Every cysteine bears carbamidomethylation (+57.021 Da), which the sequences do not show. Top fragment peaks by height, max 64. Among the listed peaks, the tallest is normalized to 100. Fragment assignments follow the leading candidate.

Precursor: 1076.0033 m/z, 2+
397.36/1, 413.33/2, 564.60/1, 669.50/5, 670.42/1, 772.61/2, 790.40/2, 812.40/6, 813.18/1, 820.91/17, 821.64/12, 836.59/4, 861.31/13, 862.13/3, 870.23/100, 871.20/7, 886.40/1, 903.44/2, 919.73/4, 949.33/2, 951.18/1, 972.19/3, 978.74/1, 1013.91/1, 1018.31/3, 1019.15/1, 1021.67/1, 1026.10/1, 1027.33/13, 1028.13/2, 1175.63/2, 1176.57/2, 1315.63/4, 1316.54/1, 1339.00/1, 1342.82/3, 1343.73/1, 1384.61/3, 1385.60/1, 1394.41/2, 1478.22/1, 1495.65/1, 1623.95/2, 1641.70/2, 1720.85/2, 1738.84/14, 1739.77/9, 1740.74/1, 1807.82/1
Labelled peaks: 669.50: y6, 670.42: y6+i, 772.61: y14-H3PO4(2+), 812.40: y14-H2O(2+), 820.91: y15-H3PO4(2+), 821.64: y14(2+), 836.59: y7, 861.31: y15-H2O(2+) or y15-NH3(2+), 870.23: y15(2+), 919.73: y16(2+), 1027.33: precursor-H3PO4(2+), 1315.63: b12, 1316.54: b12+i, 1342.82: y11, 1343.73: y11+i, 1384.61: b13-H3PO4, 1385.60: b13-H3PO4+i, 1641.70: y14, 1738.84: y15
Assignment: VTLVPPSDS[Phospho]PELS[Phospho]PINTPK, probability 60% or VTLVPPS[Phospho]DSPELS[Phospho]PINTPK, probability 30% or VTLVPPSDS[Phospho]PELSPINT[Phospho]PK, probability 5%
These differ only in where the modification sits.
Protein: Vesicle-associated protein 2-2 (PVA22, B9DHD7); Residues: 122-140; Measured neutral mass: 2149.992 Da

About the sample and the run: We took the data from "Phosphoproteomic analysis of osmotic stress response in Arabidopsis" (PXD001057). Organism of origin: Arabidopsis thaliana. Conditions of this sample: strain: Columbia-0; genotype: wild type; time: 10 d growth, 5 min treatment; medium: modified Murashige and Skoog liquid medium with 1% sucrose; extract: soluble fraction, phosphopeptides enriched by TiO2; fraction: SCX fraction 3. The mass spectrometer was LTQ Orbitrap. Low-resolution MS/MS; allow 0.5 m/z on fragment masses.